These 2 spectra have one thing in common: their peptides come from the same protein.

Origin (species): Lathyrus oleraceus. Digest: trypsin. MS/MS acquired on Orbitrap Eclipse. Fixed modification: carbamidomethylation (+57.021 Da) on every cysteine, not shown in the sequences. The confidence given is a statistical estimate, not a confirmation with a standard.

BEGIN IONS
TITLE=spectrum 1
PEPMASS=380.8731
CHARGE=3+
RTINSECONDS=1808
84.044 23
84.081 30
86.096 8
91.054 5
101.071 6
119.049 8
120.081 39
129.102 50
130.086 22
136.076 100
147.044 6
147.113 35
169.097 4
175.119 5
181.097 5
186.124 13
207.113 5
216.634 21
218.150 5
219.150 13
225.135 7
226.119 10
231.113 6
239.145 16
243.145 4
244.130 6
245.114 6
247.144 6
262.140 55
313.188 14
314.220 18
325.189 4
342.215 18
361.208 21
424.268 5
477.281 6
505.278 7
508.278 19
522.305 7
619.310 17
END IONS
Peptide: GKGVYQFVDK
ID confidence: 99%
What each peak is: 84.04 Imm-Q-NH3, 84.08 Imm-K-NH3, 101.07 Imm-Q, 120.08 Imm-F, 129.10 y_1-H2O, 130.09 y_1-NH3, 136.08 Imm-Y, 147.11 y_1, 169.10 b_2-NH3, 186.12 b_2, 219.15 int. FV-CO, 225.14 b_3-H2O, 226.12 b_3-NH3, 243.15 b_3, 244.13 y_2-H2O, 245.11 y_2-NH3, 247.14 int. FV, 262.14 y_2, 314.22 a_4, 325.19 b_4-NH3, 342.22 b_4, 361.21 y_3, 477.28 a_5, 505.28 b_5, 508.28 y_4, 619.31 y_5-NH3

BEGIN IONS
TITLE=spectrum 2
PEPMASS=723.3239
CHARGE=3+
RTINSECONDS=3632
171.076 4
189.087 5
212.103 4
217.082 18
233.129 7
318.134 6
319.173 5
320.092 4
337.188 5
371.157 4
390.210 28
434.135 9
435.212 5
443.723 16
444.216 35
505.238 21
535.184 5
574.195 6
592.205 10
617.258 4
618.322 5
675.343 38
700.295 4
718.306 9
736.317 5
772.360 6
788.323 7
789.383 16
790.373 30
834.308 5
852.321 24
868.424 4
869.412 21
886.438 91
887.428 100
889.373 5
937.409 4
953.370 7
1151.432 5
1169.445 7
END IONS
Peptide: TDTPYGTGGGM(ox)DLPNGLDASGR
ID confidence: 99%
What each peak is: 189.09 a_2, 212.10 int. PN, 217.08 b_2, 318.13 b_3, 319.17 y_3, 320.09 int. GM(ox)D, 390.21 y_4, 435.21 y_9-NH3++, 443.72 y_9++, 505.24 y_5, 617.26 b_6-H2O, 618.32 y_6, 675.34 y_7, 718.31 b_7-H2O, 736.32 b_7, 772.36 y_8-NH3, 789.38 y_8, 868.42 y_9-H2O, 869.41 y_9-NH3, 886.44 y_9, 889.37 b_10-H2O, 1151.43 b_12-H2O, 1169.45 b_12

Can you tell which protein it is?
Photosystem II 10 kDa polypeptide, chloroplastic (KIW84_010153, A0A9D5BDU1, Pisum sativum).

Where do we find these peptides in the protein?
TDTPYGTGGGMDLPNGLDASGR (45-66), GKGVYQFVDK (70-79).

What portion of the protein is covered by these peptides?
That is 32 of 210 residues, so 15%.